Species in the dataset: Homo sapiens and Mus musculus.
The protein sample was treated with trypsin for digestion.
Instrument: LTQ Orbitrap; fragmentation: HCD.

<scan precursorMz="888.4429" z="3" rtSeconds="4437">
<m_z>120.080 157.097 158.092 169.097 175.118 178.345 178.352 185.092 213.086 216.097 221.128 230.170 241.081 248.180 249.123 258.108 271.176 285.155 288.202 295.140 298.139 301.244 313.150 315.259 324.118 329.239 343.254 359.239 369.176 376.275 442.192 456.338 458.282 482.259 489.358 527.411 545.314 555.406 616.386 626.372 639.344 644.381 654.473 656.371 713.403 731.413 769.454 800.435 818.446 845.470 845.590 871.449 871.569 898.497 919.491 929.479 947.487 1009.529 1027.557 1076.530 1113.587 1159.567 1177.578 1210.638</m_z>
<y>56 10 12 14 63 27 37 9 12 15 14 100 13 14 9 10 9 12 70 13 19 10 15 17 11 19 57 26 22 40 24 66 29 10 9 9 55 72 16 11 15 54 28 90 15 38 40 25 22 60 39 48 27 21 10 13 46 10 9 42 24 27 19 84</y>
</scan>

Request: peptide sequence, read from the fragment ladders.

The precursor at m/z 888.4429 with charge 3+ has a neutral mass of 2662.307 Da.

y series, read from the C-terminus, beginning at water plus a proton (19.018):
y1 175.118: +156.100 = R
y2 288.202: +113.084 = L/I
y3 359.239: +71.037 = A
y(n) 656.371: +297.132 = a gap (residues unknown)
y(n) 769.454: +113.083 = L/I
y(n) 898.497: +129.043 = E
y(n) 1113.587: +215.090 = possibly N + T, or Q + S
y(n) 1210.638: +97.051 = P
Step from the final y ion to the whole peptide (MH+): 1452.68 = a gap (residues unknown)

b ladder from the N-terminus, baseline proton = 1.007:
b1 329.239: +328.232 = V with the terminal +229.16
b2 458.282: +129.043 = E
b3 545.314: +87.032 = S
b4 644.381: +99.067 = V
b5 731.413: +87.032 = S
b6 818.446: +87.033 = S
b7 947.487: +129.041 = E
b8 1076.530: +129.043 = E
b9 1177.578: +101.048 = T

The complement of y 1210.638 lies 276.11 from b 1177.578: possibly E + F

These singly charged ions give only part of the sequence: [TMT6plex]-VESVSSEET[276.11]P[215.090]EL[297.132]ALR. Any L could be I.

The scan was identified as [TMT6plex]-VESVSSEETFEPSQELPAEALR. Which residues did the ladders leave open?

- FE: calculated 276.111, observed 276.11
- SQ: calculated 215.091, observed 215.090
- PAE: calculated 297.132, observed 297.132
Peptide mass: 2662.318 Da (calculated).

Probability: 99%
Ions assigned:
* 175.12 = y_1
* 288.20 = y_2
* 359.24 = y_3
* 656.37 = y_6
* 769.45 = y_7
* 898.50 = y_8
* 1113.59 = y_10
* 1210.64 = y_11
* 329.24 = b_1
* 458.28 = b_2
* 545.31 = b_3
* 644.38 = b_4
* 731.41 = b_5
* 818.45 = b_6
* 947.49 = b_7
* 1076.53 = b_8
* 1177.58 = b_9
* 158.09 = y_1-NH3
* 271.18 = y_2-NH3
* 639.34 = y_6-NH3
* 1009.53 = y_9-NH3
* 626.37 = b_4-H2O
* 713.40 = b_5-H2O
* 800.44 = b_6-H2O
* 929.48 = b_7-H2O
* 1159.57 = b_9-H2O
* 301.24 = a_1
* 616.39 = a_4
* 919.49 = a_7
* 157.10 = internal PS-CO
* 169.10 = internal PA
* 185.09 = internal PS
* 216.10 = internal SQ
* 221.13 = internal TF-CO
* 249.12 = internal TF
* 258.11 = internal QE
* 295.14 = internal PSQ-H2O
* 298.14 = internal PAE
* 313.15 = internal PSQ
* 369.18 = internal PAEA
* 442.19 = internal EPSQ
* 482.26 = internal PAEAL
* 120.08 = F immonium
* 230.17 = intact tag